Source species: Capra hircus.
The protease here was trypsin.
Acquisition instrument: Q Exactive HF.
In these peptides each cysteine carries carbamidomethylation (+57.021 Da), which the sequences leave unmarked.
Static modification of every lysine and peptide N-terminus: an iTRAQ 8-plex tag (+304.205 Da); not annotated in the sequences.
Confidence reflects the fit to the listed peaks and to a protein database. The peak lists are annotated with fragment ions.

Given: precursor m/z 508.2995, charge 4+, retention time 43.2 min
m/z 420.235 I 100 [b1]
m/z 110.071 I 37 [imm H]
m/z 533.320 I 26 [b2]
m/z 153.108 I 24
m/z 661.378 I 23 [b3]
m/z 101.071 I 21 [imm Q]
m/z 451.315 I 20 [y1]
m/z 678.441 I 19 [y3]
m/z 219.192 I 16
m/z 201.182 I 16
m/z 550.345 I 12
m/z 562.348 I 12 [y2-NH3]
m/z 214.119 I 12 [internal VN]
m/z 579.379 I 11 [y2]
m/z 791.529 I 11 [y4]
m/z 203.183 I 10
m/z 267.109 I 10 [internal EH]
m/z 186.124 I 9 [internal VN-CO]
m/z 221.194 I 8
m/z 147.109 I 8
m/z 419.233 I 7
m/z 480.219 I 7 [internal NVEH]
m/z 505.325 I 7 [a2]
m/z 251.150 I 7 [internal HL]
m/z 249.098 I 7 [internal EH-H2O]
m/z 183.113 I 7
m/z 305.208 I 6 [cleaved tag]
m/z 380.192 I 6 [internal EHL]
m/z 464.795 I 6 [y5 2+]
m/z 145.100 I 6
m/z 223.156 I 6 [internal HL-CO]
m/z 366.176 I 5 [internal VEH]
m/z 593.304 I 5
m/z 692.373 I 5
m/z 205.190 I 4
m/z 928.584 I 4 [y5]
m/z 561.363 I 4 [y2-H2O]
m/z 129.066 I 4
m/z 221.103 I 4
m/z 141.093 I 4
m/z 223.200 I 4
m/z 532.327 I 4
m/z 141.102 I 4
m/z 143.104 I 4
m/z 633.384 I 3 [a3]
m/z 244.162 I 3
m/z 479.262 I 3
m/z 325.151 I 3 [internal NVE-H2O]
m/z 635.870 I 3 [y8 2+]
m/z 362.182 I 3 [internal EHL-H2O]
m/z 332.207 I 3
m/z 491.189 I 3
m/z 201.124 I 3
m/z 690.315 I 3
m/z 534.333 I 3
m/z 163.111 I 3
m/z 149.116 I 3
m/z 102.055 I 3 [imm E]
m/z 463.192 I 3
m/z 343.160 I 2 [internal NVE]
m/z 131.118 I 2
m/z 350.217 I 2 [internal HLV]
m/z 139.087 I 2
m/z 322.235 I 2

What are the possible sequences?
DLQVNVEHLVQK
Match probability: 99%

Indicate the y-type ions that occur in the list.
y1, y2, y3, y4, y5 and y8.